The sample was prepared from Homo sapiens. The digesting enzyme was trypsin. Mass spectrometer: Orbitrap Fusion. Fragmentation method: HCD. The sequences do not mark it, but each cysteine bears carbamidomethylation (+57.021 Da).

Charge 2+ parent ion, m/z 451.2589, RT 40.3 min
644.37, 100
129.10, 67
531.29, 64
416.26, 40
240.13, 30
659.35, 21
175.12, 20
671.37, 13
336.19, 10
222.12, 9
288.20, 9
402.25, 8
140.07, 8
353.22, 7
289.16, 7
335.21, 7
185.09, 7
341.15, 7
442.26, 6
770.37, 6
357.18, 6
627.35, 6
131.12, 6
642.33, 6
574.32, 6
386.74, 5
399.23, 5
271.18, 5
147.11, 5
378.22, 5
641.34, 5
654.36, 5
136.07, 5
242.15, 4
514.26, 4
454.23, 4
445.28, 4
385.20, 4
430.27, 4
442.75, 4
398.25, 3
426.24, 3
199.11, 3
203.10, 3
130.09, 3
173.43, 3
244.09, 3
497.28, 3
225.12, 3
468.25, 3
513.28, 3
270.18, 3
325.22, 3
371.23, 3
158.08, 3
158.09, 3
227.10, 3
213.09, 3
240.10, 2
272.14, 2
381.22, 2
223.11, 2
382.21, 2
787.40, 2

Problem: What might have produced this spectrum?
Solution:
1. EKLDQLR 90%

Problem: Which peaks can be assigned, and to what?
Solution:
mz,ion
175.12,y1
288.20,y2
416.26,y3
531.29,y4
644.37,y5
386.74,y6^2
371.23,b3
158.09,y1-NH3
271.18,y2-NH3
398.25,y3-H2O
399.23,y3-NH3
513.28,y4-H2O
514.26,y4-NH3
627.35,y5-NH3
378.22,y6-NH3^2
240.13,b2-H2O
353.22,b3-H2O
468.25,b4-H2O
442.26,p-H2O^2
242.15,internal-QL
244.09,internal-DQ
357.18,internal-LDQ

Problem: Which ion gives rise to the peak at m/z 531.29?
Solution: m/z 531.29 is due to y4, that is, the last 4 residues (DQLR), charge 1+.

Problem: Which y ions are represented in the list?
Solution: y1, y2, y3, y4, y5 and y6.